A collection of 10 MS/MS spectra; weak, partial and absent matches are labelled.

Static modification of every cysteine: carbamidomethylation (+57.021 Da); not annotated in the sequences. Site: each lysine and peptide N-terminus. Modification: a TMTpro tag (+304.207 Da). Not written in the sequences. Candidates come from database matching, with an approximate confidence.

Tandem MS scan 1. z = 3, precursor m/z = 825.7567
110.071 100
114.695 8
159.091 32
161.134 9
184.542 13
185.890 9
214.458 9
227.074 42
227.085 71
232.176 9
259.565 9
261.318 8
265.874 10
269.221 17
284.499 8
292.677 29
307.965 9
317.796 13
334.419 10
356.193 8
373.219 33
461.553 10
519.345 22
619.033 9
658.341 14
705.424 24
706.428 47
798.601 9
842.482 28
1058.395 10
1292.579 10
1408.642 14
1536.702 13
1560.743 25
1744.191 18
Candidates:
#1 TLWHVQDEMDLMWIPTR (0.90)
Explained intensity: 35% | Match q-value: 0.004
Fragment ions:
m/z 110.071: imm. H
m/z 373.219: y3
m/z 159.091: imm. W
m/z 842.482: b4
m/z 705.424: b3
m/z 519.345: b2
m/z 356.193: y3-17

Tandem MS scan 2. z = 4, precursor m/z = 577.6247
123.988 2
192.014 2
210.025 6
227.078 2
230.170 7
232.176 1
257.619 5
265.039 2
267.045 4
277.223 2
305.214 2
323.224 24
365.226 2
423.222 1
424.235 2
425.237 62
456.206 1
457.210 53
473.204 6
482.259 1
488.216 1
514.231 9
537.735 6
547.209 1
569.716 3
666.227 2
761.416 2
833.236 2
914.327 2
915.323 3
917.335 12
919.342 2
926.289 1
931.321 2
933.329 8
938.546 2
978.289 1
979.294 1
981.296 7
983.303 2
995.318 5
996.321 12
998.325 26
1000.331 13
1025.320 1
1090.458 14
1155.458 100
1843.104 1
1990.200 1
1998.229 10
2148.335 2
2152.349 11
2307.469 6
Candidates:
#1 KISKPTTTSK (0.60)
Fragment ions:
m/z 2307.469: precursor
m/z 305.214: tag ion
m/z 365.226: y8(4+)
m/z 938.546: y6

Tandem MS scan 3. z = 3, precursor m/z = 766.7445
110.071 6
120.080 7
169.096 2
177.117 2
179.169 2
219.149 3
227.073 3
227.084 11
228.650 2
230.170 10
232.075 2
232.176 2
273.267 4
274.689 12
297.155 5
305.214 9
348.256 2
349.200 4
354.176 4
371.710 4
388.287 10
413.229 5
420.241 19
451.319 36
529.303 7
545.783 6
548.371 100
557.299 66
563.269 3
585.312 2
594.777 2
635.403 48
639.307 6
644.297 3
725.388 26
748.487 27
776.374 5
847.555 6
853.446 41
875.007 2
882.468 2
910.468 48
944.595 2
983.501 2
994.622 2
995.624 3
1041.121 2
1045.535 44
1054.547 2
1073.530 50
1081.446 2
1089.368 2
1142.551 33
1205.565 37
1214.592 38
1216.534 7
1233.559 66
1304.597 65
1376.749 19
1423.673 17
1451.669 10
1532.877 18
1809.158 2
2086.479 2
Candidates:
#1 DHPAQGYCAFVISPK (0.99)
Explained intensity: 78% | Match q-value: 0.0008
Fragment ions:
m/z 548.371: y2
m/z 557.299: b2
m/z 1233.559: b8
m/z 1304.597: b9
m/z 1073.530: b7
m/z 910.468: b6
m/z 635.403: y3
m/z 1045.535: a7
m/z 853.446: b5
m/z 1205.565: a8
m/z 451.319: y1
m/z 748.487: y4
m/z 725.388: b4
m/z 420.241: b1
m/z 1423.673: a10
m/z 274.689: y2(2+)
m/z 1451.669: b10
m/z 305.214: tag ion
m/z 1216.534: b8-17
m/z 529.303: a2
m/z 120.080: imm. F
m/z 847.555: y5
m/z 110.071: imm. H
m/z 297.155: int. PAQ
m/z 354.176: int. PAQG
m/z 882.468: a6
m/z 994.622: y6
m/z 169.096: int. PA
m/z 232.075: int. CA

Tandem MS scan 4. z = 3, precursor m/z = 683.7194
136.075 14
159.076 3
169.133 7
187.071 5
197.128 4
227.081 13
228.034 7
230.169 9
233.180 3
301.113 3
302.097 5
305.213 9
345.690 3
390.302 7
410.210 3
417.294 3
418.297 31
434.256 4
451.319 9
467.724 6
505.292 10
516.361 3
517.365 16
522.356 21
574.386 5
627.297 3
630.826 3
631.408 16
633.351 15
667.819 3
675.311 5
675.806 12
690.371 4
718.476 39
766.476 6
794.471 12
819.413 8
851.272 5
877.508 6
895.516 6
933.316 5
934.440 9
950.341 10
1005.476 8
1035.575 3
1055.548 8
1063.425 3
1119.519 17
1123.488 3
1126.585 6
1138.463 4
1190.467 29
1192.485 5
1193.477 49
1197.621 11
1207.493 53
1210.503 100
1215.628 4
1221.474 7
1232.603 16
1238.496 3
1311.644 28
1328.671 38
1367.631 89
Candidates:
#1 EAQGEDANLVPVAK (0.99)
Explained intensity: 20% | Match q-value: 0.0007
Fragment ions:
m/z 718.476: y4
m/z 522.356: y2
m/z 1119.519: b8
m/z 1232.603: b9
m/z 633.351: b3
m/z 505.292: b2
m/z 305.213: tag ion
m/z 451.319: y1
m/z 934.440: b6
m/z 1005.476: b7
m/z 819.413: b5
m/z 690.371: b4
m/z 434.256: b1

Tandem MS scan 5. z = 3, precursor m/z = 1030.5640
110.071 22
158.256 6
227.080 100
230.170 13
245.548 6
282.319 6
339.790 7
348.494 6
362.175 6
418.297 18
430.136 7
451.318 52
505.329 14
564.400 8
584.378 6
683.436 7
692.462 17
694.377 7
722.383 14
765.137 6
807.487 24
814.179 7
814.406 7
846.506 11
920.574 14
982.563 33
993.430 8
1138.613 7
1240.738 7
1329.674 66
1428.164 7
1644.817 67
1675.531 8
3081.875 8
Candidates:
#1 LSPATAHMTDLSDIGQNLLDQIK (0.90)
Explained intensity: 56% | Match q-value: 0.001
Fragment ions:
m/z 1644.817: b13
m/z 1329.674: b10
m/z 451.318: y1
m/z 982.563: b7
m/z 807.487: y4
m/z 110.071: imm. H
m/z 418.297: b1
m/z 692.462: y3
m/z 505.329: b2
m/z 920.574: y5
m/z 564.400: y2

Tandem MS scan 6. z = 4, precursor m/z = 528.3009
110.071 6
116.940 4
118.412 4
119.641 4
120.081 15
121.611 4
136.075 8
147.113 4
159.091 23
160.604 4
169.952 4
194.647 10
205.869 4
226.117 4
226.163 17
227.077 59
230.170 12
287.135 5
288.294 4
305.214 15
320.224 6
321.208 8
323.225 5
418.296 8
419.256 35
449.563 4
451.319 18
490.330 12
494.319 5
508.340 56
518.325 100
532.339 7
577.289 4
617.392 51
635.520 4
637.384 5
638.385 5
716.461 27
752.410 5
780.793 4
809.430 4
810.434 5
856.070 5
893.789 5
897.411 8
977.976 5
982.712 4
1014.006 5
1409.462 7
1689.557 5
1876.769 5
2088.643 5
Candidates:
#1 NVVVIGTQWGDEGK (0.99)
Explained intensity: 58% | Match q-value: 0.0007
Fragment ions:
m/z 518.325: b2
m/z 508.340: y2
m/z 617.392: b3
m/z 419.256: b1
m/z 716.461: b4
m/z 159.091: imm. W
m/z 451.319: y1
m/z 226.163: y1(2+)
m/z 305.214: tag ion
m/z 490.330: a2
m/z 752.410: y4
m/z 287.135: int. GTQ
m/z 637.384: y3
m/z 809.430: y5

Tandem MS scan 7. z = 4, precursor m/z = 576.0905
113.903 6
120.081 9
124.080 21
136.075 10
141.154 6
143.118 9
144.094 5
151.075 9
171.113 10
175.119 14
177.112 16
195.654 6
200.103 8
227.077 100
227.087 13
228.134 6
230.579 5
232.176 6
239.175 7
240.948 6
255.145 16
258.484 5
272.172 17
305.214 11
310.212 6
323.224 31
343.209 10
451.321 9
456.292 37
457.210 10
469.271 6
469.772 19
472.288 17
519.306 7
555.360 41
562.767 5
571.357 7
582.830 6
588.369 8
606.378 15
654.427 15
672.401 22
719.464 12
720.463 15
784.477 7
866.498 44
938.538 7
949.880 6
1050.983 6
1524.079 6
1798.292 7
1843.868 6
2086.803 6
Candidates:
#1 LSTLM[+15.9949]AVAGALGLEVVLAPR (0.90)
Explained intensity: 36% | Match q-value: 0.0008
Fragment ions:
m/z 866.498: b5
m/z 555.360: y5
m/z 456.292: y4
m/z 272.172: y2
m/z 255.145: y2-17
m/z 606.378: b3
m/z 654.427: y6
m/z 175.119: y1
m/z 719.464: b4
m/z 305.214: tag ion
m/z 343.209: y3
m/z 200.103: int. AGA
m/z 588.369: b3-18
m/z 228.134: int. VAG

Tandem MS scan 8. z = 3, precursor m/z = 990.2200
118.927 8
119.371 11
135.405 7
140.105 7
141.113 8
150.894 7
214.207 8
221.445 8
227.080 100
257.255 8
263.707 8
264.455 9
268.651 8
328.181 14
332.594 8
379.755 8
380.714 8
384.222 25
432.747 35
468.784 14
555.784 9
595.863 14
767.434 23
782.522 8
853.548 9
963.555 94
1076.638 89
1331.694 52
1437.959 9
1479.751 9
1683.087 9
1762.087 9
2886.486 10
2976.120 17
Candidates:
#1 HPDLPVLILSTFPEDQYAINLIR (0.60)
Fragment ions:
m/z 963.555: b6
m/z 1076.638: b7
m/z 1331.694: y11
m/z 432.747: b5(2+)
m/z 384.222: b4(2+)
m/z 767.434: b4

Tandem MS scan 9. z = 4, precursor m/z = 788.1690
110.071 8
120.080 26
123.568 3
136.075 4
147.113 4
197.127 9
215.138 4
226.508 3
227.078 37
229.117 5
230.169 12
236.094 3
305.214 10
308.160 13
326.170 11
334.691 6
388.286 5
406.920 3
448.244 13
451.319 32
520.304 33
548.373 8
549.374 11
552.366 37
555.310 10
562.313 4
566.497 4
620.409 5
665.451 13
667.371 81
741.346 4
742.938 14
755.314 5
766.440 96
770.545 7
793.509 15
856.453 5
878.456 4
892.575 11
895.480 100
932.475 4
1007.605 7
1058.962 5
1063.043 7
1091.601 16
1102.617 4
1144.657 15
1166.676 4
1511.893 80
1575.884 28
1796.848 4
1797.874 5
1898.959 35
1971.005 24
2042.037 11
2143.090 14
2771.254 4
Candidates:
#1 AQFVEITAAGM[+15.9949]NESHVHDVQITK (0.90)
Explained intensity: 18% | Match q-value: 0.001
Fragment ions:
m/z 552.366: y2
m/z 451.319: y1
m/z 120.080: imm. F
m/z 1144.657: y7
m/z 793.509: y4
m/z 665.451: y3
m/z 892.575: y5
m/z 305.214: tag ion
m/z 110.071: imm. H
m/z 1007.605: y6

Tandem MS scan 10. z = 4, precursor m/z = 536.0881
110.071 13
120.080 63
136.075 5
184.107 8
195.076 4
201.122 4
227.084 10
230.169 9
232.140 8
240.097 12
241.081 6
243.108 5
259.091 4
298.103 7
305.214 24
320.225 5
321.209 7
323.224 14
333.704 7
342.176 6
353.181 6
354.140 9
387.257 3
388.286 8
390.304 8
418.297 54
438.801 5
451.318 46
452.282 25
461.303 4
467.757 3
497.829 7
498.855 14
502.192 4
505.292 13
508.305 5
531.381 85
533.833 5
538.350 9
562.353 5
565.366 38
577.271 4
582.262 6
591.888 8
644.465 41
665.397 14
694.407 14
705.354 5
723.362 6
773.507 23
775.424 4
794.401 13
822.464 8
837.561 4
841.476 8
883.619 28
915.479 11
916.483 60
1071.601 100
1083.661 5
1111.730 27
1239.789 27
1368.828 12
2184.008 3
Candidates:
#1 LLIEEGADIKK (0.99)
Explained intensity: 39% | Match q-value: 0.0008
Fragment ions:
m/z 531.381: b2
m/z 418.297: b1
m/z 451.318: y1
m/z 644.465: b3
m/z 883.619: y2
m/z 1239.789: y6
m/z 1111.730: y4
m/z 305.214: tag ion
m/z 773.507: b4
m/z 498.855: y3(2+)
m/z 1368.828: y7
m/z 390.304: a1
m/z 591.888: y5(2+)

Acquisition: The proteins had been digested by trypsin. For these measurements the instrument was Orbitrap Exploris 480. The software merged each recognised isotope cluster into one peak at charge 1.